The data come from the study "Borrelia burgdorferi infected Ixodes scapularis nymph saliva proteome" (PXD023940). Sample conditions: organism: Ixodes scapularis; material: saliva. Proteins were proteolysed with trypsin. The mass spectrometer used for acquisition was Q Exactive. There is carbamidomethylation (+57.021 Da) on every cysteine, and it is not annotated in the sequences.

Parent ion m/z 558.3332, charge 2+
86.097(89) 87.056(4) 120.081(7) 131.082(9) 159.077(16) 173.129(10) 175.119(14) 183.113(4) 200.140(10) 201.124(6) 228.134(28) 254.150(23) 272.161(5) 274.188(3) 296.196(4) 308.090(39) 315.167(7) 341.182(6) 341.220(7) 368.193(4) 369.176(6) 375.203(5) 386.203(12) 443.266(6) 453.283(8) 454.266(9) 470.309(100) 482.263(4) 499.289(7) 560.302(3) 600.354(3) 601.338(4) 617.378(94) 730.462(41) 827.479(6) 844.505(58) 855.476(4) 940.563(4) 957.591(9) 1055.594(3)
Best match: ASLNLFPVVR - 0.99
Modified residues: none; Elemental formula: C52H86N14O13; Theoretical neutral mass: 1114.6499 Da; Precursor error: +1.8 ppm; Share of listed intensity explained: 90%; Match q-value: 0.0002; Protein's organism: Ixodes scapularis; Measured neutral mass: 1114.652 Da; Stretches of unproven order: A1-S2, P7-V8
Fragment matches:
- imm. L/I, 86.097
- imm. N, 87.056
- imm. F, 120.081
- a2, 131.082
- b2, 159.077
- int. SL-CO, 173.129
- y1, 175.119
- int. SL-H2O, 183.113
- int. LN-CO, 200.140
- int. SL, 201.124
- int. LN, 228.134
- b3-H2O, 254.150
- b3, 272.161
- y2, 274.188
- int. PVV, 296.196
- int. SLN, 315.167
- int. LNL, 341.220
- b4-H2O, 368.193
- b4-NH3, 369.176
- int. NLF, 375.203
- b4, 386.203
- int. FPVV, 443.266
- y4-NH3, 453.283
- y4, 470.309
- b5-NH3, 482.263
- b5, 499.289
- y5-NH3, 600.354
- y5, 617.378
- y6, 730.462
- y7-NH3, 827.479
- y7, 844.505
- y8-NH3, 940.563
- y8, 957.591